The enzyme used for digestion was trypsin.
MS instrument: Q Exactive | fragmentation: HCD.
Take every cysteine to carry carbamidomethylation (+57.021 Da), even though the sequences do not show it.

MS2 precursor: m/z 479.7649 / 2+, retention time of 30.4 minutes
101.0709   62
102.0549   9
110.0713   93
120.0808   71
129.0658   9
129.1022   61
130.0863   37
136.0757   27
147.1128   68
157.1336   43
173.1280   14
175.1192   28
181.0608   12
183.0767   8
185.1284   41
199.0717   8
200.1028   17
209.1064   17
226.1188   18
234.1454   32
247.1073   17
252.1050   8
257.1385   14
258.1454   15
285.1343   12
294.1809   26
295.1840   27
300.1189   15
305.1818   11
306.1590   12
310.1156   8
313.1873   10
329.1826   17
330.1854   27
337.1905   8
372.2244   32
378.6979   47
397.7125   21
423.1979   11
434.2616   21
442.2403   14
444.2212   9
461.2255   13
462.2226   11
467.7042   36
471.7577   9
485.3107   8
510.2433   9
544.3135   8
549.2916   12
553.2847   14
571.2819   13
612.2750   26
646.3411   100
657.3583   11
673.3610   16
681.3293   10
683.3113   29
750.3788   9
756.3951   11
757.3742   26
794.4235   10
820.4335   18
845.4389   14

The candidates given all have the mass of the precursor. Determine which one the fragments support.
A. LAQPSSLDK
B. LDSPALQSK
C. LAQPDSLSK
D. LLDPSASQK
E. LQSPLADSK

C = LAQPDSLSK. Counting the matched b and y ions gives 6 for A, 3 for B, 8 for C, 2 for D and 4 for E.

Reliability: 99%
Peak annotations: y6 646.3411; y1 147.1128; immonium Q 101.0709; y1-18 129.1022; y7-18^2 378.6979; a2 157.1336; b2 185.1284; y1-17 130.0863; y2 234.1454; y7-17 757.3742; y4 434.2616; int. PDS 300.1189; y8 845.4389; y5 549.2916; y7-18 756.3951; b3 313.1873